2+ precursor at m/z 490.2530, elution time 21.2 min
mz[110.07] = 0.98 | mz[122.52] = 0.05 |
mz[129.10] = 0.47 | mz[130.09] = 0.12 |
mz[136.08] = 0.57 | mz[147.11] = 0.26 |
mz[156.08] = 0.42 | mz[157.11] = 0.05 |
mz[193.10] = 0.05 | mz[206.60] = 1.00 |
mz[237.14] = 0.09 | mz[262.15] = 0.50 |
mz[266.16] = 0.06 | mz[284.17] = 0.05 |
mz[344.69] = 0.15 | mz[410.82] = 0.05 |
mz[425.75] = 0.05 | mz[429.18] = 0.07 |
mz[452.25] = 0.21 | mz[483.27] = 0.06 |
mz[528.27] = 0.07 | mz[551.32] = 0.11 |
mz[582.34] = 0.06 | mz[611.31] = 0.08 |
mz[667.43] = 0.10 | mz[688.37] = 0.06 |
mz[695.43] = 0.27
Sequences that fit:
* AGYHVFGTK | 0.99
Mods: none; Elemental formula: C46H66N12O12; Calculated monoisotopic mass: 978.4923 Da; Precursor mass error: -0.9 ppm; Backbone bonds with an ion: 4 of 8; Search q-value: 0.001; Protein match: 2-oxoglutarate synthase subunit KorA (PFDSM3638_03755, A0A5C0XUK6); Protein's organism: Pyrococcus furiosus; Residues the ladder does not order: A1-Y3, F6-T8
Assigned peaks:
147.11	y1
452.25	y4
551.32	y5
688.37	y6
344.69	y6++
429.18	b4
528.27	b5
129.10	y1-H2O
130.09	y1-NH3
237.14	internal HV
110.07	immonium H
136.08	immonium Y

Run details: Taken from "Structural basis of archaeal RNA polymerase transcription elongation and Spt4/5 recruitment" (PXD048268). The specimen is from Pyrococcus furiosus. Recorded for this sample: strain: HisOnly; material: His-tag affinity eluate from cell lysate; genotype: plasmid expressing 6xHis-tag only; treatment: pulldown bait: His-tag only (control); time: 12 hours growth; medium: half-strength SME with yeast extract, peptone, pyruvate; setting: 95 °C, anaerobic. enzyme=trypsin. Spectra were acquired on Q Exactive HF.